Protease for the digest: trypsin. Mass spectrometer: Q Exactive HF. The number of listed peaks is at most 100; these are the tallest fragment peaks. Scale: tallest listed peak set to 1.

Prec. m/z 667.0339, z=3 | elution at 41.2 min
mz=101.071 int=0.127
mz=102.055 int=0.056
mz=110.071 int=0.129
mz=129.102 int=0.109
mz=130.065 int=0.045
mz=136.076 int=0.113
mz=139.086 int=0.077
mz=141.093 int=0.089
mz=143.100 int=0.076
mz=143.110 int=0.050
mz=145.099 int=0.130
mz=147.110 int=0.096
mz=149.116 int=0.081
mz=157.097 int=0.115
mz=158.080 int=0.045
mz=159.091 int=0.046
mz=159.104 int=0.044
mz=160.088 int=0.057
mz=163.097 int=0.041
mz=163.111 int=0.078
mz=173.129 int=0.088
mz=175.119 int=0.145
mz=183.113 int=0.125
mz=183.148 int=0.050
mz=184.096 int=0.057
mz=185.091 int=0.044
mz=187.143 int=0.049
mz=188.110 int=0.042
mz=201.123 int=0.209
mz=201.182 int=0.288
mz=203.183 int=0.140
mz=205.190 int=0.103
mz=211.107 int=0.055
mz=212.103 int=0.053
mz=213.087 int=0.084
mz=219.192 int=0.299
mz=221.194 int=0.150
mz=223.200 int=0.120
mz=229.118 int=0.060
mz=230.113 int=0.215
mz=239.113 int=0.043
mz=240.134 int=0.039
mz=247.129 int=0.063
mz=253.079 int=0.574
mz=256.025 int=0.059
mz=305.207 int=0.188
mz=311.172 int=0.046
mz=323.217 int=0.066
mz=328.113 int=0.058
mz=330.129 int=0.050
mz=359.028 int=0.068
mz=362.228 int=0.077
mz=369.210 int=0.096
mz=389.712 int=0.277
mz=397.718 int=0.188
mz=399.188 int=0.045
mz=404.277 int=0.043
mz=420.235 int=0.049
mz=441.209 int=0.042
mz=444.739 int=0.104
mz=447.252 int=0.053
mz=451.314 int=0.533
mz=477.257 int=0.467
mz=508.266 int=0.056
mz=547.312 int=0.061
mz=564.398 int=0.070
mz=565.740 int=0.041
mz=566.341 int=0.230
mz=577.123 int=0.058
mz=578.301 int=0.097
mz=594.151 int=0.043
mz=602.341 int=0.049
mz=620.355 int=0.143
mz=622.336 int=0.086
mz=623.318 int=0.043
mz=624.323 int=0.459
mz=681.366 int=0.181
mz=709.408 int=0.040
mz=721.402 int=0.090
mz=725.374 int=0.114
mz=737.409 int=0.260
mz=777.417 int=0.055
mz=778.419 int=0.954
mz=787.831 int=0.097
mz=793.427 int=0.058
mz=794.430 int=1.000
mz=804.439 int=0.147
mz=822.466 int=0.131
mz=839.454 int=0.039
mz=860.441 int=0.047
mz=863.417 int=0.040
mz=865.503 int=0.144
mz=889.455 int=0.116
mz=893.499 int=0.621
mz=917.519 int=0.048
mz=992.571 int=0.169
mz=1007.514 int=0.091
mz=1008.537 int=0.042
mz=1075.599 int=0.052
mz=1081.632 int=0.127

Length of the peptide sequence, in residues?
13 amino acid residues.

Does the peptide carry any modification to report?
Yes, specifically an iTRAQ 8-plex tag on the N-terminus, deamidation on N2 and an iTRAQ 8-plex tag on K13.

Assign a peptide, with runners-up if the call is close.
[+304.2054]-GN[+0.9840]FIGVVTQPDDK[+304.2054]
How sure: firm, 99%

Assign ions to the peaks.
101.071: imm(Q) | 129.102: int(GV-CO) | 157.097: int(GV) | 173.129: int(VT-CO) | 183.113: int(VT-H2O) | 185.091: int(PD-CO) | 201.123: int(VT) | 212.103: int(TQ-H2O) | 213.087: int(PD) | 230.113: int(TQ) | 328.113: int(PDD) | 362.228: b1 | 389.712: y4++ | 444.739: y5-H2O++ | 451.314: y1 | 477.257: b2 | 566.341: y2 | 624.323: b3 | 681.366: y3 | 709.408: a4 | 737.409: b4 | 778.419: y4 | 794.430: b5 | 865.503: a6 | 889.455: y5-NH3 | 893.499: b6 | 992.571: b7 | 1007.514: y6 | 1075.599: b8-H2O

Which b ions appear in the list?
b1, b2, b3, b4, b5, b6 and b7.

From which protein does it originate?
Peptidase M28 domain-containing protein (C7M84_012066, A0A423SZU1), residues 239 to 251.

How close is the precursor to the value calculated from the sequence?
The calculated m/z comes out at 667.0367, for an error of -4.2 ppm.

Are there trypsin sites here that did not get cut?
Zero.